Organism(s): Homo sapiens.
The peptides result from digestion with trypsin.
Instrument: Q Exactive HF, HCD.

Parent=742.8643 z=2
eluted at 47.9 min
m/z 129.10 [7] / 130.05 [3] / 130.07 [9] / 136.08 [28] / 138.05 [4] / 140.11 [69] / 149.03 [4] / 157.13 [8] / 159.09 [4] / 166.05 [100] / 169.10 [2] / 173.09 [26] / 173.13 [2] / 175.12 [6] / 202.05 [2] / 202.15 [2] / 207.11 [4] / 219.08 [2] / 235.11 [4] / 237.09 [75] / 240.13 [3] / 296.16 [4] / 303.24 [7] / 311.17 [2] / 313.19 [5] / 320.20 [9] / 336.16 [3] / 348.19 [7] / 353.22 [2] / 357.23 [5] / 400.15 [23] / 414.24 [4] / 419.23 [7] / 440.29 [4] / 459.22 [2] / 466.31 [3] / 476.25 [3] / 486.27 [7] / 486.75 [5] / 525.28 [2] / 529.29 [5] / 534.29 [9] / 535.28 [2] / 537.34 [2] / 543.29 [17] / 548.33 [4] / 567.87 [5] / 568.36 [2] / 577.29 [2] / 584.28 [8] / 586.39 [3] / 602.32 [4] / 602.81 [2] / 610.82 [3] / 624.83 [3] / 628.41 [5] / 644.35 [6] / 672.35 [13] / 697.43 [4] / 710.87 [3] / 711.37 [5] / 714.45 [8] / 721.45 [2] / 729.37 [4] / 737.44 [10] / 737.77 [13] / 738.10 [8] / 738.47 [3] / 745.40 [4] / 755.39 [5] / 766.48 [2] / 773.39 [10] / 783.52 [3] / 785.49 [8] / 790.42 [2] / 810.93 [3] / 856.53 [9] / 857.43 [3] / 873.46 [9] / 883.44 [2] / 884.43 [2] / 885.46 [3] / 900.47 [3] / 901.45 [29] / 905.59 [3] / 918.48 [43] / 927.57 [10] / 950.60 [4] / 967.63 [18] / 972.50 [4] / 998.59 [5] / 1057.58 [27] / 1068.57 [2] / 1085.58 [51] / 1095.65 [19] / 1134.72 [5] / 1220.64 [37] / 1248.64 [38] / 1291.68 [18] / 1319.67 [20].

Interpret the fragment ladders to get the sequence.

The uncharged mass of the precursor at m/z 742.8643 (2+) is 1483.714 Da.

Reading the y ions from the C-terminus, with water plus a proton (19.018) as the start:
y1 166.05: +147.03 = M(+15.99)
y2 237.09: +71.04 = A
y3 400.15: +163.06 = Y
y 584.28: +184.13 = maybe A + L/I; order not shown
The whole peptide (MH+) lies 900.44 above the last y ion, matching an open gap

b series, reading in from the N-terminus, initial value a proton (1.007):
b 357.23: +356.22 = an open gap
b 486.27: +129.04 = E
b 672.35: +186.08 = W
b 773.39: +101.04 = T
b 901.45: +128.06 = Q
b 1085.58: +184.13 = maybe A + L/I; order not shown
b 1248.64: +163.06 = Y
b 1319.67: +71.03 = A
From the last b ion to the whole peptide (MH+, less water): 147.04 = M(+15.99)

Putting the steps together: [356.22]EWTQ[184.13]YAM(+15.99). This is not a full sequence.

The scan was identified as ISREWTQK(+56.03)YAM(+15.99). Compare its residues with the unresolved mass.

Gap 356.22 -> ISR (356.217)
Gap 184.13 -> K(+56.03) (184.121)
The peptide's calculated mass is 1483.713 Da.

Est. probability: 90%
Interpreted peaks: 136.08 (imm(Y)); 159.09 (imm(W)); 166.05 (y1); 173.09 (y2-64); 173.13 (a2); 207.11 (YA-28 internal); 219.08 (y2-18); 235.11 (YA internal); 237.09 (y2); 313.19 (QK(+56.03) internal); 320.20 (K(+56.03)Y-28 internal); 336.16 (y3-64); 348.19 (K(+56.03)Y internal); 357.23 (b3); 400.15 (y3); 414.24 (TQK(+56.03) internal); 419.23 (K(+56.03)YA internal); 476.25 (QK(+56.03)Y internal); 486.27 (b4); 534.29 (b8-18^2); 543.29 (b8^2); 584.28 (y4); 624.83 (b9^2); 644.35 (a5); 672.35 (b5); 745.40 (a6); 755.39 (b6-18); 773.39 (b6); 873.46 (a7); 883.44 (b7-18); 884.43 (b7-17); 901.45 (b7); 1057.58 (a8); 1085.58 (b8); 1220.64 (a9); 1248.64 (b9); 1291.68 (a10); 1319.67 (b10)